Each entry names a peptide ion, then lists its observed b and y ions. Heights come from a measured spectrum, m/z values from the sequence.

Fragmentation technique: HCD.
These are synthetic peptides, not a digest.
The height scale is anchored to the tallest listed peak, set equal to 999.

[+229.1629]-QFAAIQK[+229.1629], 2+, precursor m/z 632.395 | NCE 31
* (358.229) 849 (b1)
* (376.276) 509 (y1)
* (504.334) 659 (y2)
* (505.297) 440 (b2)
* (576.334) 529 (b3)
* (617.418) 440 (y3)
* (647.371) 689 (b4)
* (688.456) 519 (y4)
* (759.493) 639 (y5)
* (760.456) 529 (b5)
* (888.514) 300 (b6)
* (906.561) 999 (y6)

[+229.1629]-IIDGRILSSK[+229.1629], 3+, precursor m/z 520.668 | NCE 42
* (343.254) 360 (b1)
* (376.276) 180 (y1)
* (392.748) 220 (b5^2)
* (449.290) 20 (b6^2)
* (456.338) 200 (b2)
* (463.308) 250 (y2)
* (466.808) 20 (y6^2)
* (495.319) 999 (y7^2)
* (505.832) 20 (b7^2)
* (549.348) 40 (b8^2)
* (550.340) 569 (y3)
* (552.832) 40 (y8^2)
* (571.365) 599 (b3)
* (592.864) 20 (b9^2)
* (609.374) 100 (y9^2)
* (628.387) 70 (b4)
* (663.424) 320 (y4)
* (776.508) 120 (y5)

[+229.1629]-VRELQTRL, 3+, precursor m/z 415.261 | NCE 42
* (132.102) 110 (y1)
* (243.174) 40 (b2^2)
* (288.203) 90 (y2)
* (307.695) 999 (b3^2)
* (364.237) 240 (b4^2)
* (389.251) 330 (y3)
* (428.266) 519 (b5^2)
* (478.790) 200 (b6^2)
* (485.340) 40 (b2)
* (517.309) 939 (y4)
* (614.382) 140 (b3)
* (630.393) 230 (y5)
* (727.466) 80 (b4)
* (759.436) 130 (y6)
* (855.525) 30 (b5)

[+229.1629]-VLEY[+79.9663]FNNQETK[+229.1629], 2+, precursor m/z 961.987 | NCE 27
* (329.239) 999 (b1)
* (376.276) 579 (y1)
* (442.323) 450 (b2)
* (477.323) 420 (y2)
* (571.365) 460 (b3)
* (606.366) 250 (y3)
* (734.425) 140 (y4)
* (814.395) 260 (b4)
* (848.468) 250 (y5)
* (1075.506) 130 (b6)
* (1109.579) 160 (y7)
* (1189.549) 90 (b7)
* (1317.608) 70 (b8)
* (1352.609) 190 (y8)
* (1446.650) 150 (b9)
* (1481.651) 90 (y9)
* (1594.735) 350 (y10)

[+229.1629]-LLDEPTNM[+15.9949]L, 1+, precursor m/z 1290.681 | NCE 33
* (279.137) 10 (y2)
* (343.254) 280 (b1)
* (393.180) 30 (y3)
* (456.338) 230 (b2)
* (571.365) 999 (b3)
* (591.281) 150 (y5)
* (700.408) 839 (b4)
* (797.461) 60 (b5)
* (898.508) 100 (b6)
* (1012.551) 200 (b7)
* (1159.587) 30 (b8)

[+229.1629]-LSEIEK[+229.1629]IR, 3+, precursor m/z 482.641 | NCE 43
* (175.119) 999 (y1)
* (288.203) 100 (y2)
* (323.234) 320 (y3^2)
* (343.254) 270 (b1)
* (387.755) 40 (y4^2)
* (430.286) 280 (b2)
* (444.297) 260 (y5^2)
* (508.819) 30 (y6^2)
* (552.335) 240 (y7^2)
* (559.329) 679 (b3)
* (579.860) 330 (b6^2)
* (636.402) 150 (b7^2)
* (672.413) 190 (b4)
* (774.503) 50 (y4)
* (801.456) 140 (b5)

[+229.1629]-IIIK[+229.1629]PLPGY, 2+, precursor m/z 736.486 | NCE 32
* (336.155) 230 (y3)
* (343.254) 180 (b1)
* (456.338) 150 (b2)
* (463.844) 300 (b4^2)
* (512.370) 40 (b5^2)
* (546.292) 50 (y5)
* (568.912) 999 (b6^2)
* (569.422) 480 (b3)
* (617.439) 20 (b7^2)
* (645.949) 110 (b8^2)
* (903.550) 100 (y6)
* (926.680) 130 (b4)
* (1016.634) 70 (y7)
* (1129.718) 120 (y8)
* (1136.817) 80 (b6)

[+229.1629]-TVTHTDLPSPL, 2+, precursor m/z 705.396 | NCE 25
* (229.155) 999 (y2)
* (316.187) 50 (y3)
* (413.239) 769 (y4)
* (430.286) 20 (b2)
* (442.737) 260 (b6^2)
* (499.279) 649 (b7^2)
* (526.324) 100 (y5)
* (531.334) 30 (b3)
* (547.806) 350 (b8^2)
* (591.322) 959 (b9^2)
* (639.848) 40 (b10^2)
* (668.393) 80 (b4)
* (769.441) 40 (b5)
* (884.468) 300 (b6)
* (997.552) 899 (b7)
* (1181.636) 240 (b9)

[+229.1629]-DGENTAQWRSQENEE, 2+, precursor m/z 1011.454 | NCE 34
* (345.197) 999 (b1)
* (402.219) 40 (b2)
* (531.261) 50 (b3)
* (644.318) 80 (b9^2)
* (645.304) 50 (b4)
* (746.352) 60 (b5)
* (816.384) 80 (b12^2)
* (817.389) 100 (b6)
* (873.406) 30 (b13^2)
* (891.380) 30 (y7)
* (937.927) 110 (b14^2)
* (945.448) 120 (b7)
* (1077.460) 50 (y8)
* (1131.527) 40 (b8)
* (1276.555) 50 (y10)
* (1377.603) 30 (y11)
* (1677.710) 300 (y14)

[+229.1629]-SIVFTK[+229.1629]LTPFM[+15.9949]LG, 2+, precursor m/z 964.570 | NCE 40
* (189.123) 50 (y2)
* (317.202) 949 (b1)
* (336.159) 90 (y3)
* (430.286) 999 (b2)
* (529.355) 859 (b3)
* (567.868) 899 (b6^2)
* (580.280) 60 (y5)
* (624.410) 649 (b7^2)
* (674.934) 959 (b8^2)
* (676.423) 420 (b4)
* (723.460) 40 (b9^2)
* (777.471) 290 (b5)
* (796.994) 300 (b10^2)
* (870.512) 20 (b11^2)
* (1134.729) 140 (b6)
* (1247.813) 70 (b7)
* (1348.860) 30 (b8)

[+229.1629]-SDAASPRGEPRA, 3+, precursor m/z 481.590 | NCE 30
* (343.209) 539 (y3)
* (391.717) 20 (y7^2)
* (432.229) 170 (b2)
* (470.752) 50 (y9^2)
* (472.251) 30 (y4)
* (486.259) 30 (b8^2)
* (503.266) 70 (b3)
* (506.270) 240 (y10^2)
* (529.273) 40 (y5)
* (550.780) 999 (b9^2)
* (563.784) 10 (y11^2)
* (574.303) 100 (b4)
* (599.307) 20 (b10^2)
* (661.335) 60 (b5)

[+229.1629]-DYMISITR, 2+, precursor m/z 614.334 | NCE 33
* (175.119) 999 (y1)
* (276.167) 100 (y2)
* (345.197) 609 (b1)
* (389.251) 60 (y3)
* (476.283) 120 (y4)
* (508.260) 250 (b2)
* (589.367) 140 (y5)
* (639.301) 589 (b3)
* (720.407) 140 (y6)
* (752.385) 400 (b4)
* (839.417) 549 (b5)
* (883.471) 470 (y7)
* (952.501) 120 (b6)
* (1053.549) 130 (b7)

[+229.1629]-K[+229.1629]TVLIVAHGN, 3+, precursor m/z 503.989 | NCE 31
* (133.061) 20 (y1)
* (190.082) 60 (y2)
* (294.218) 10 (b1^2)
* (327.141) 120 (y3)
* (344.742) 20 (b2^2)
* (394.276) 60 (b3^2)
* (398.178) 30 (y4)
* (450.818) 170 (b4^2)
* (507.360) 410 (b5^2)
* (556.894) 559 (b6^2)
* (592.413) 999 (b7^2)
* (660.942) 30 (b8^2)
* (723.415) 10 (y7)
* (1183.818) 10 (b7)

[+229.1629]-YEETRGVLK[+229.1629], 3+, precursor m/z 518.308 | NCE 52
* (376.276) 999 (y1)
* (393.234) 699 (b1)
* (401.279) 30 (y5^2)
* (451.803) 90 (y6^2)
* (454.737) 50 (b5^2)
* (483.248) 50 (b6^2)
* (489.360) 639 (y2)
* (516.324) 20 (y7^2)
* (522.276) 789 (b2)
* (588.428) 110 (y3)
* (645.450) 250 (y4)
* (651.319) 420 (b3)
* (752.366) 140 (b4)